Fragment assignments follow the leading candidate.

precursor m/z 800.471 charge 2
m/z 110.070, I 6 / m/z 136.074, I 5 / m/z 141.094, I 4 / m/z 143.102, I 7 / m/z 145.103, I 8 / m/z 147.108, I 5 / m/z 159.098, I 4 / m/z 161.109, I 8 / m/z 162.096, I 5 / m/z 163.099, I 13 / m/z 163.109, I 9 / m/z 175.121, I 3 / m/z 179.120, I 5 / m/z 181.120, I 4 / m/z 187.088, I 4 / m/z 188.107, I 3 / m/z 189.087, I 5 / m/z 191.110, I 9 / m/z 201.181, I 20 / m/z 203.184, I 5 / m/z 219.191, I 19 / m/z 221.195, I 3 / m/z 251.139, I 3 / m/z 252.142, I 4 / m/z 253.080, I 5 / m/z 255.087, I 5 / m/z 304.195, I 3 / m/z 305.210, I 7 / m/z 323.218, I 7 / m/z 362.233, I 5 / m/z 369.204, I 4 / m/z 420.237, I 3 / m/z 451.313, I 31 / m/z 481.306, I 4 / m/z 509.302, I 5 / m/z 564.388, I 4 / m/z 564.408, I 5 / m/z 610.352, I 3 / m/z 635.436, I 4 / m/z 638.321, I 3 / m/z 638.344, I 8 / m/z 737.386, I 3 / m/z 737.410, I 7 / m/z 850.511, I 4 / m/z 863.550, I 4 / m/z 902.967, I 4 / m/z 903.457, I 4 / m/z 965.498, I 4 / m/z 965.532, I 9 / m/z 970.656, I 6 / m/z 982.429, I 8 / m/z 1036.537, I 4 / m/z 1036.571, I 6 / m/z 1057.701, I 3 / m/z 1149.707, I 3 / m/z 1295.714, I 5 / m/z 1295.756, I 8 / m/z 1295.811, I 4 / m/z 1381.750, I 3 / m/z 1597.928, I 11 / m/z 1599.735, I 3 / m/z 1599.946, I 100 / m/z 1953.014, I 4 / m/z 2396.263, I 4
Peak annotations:
451.313 → y(1)
564.408 → y(2)
635.436 → y(3)
863.550 → y(5)
362.233 → b(1)
509.302 → b(2)
638.344 → b(3)
737.410 → b(4)
850.511 → b(5)
965.532 → b(6)
1036.571 → b(7)
481.306 → a(2)
610.352 → a(3)
1599.946 → precursor
305.210 → cleaved tag
Peptide matches:
1. [iTRAQ8plex]-GFEVIDAIK[iTRAQ8plex] (0.90)
Backbone bonds with an ion: 8 of 8
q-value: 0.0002
Observed mass: 1598.927 Da
Order taken from the database: none

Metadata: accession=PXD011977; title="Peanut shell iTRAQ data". The sample was obtained from Arachis hypogaea. Sample details: run type: fraction series; material: shell; extract: high-pH reversed-phase peptide fraction; itraq channels: mixed treatment conditions. Enzyme used for proteolysis: trypsin. Instrument for these spectra: TripleTOF 5600.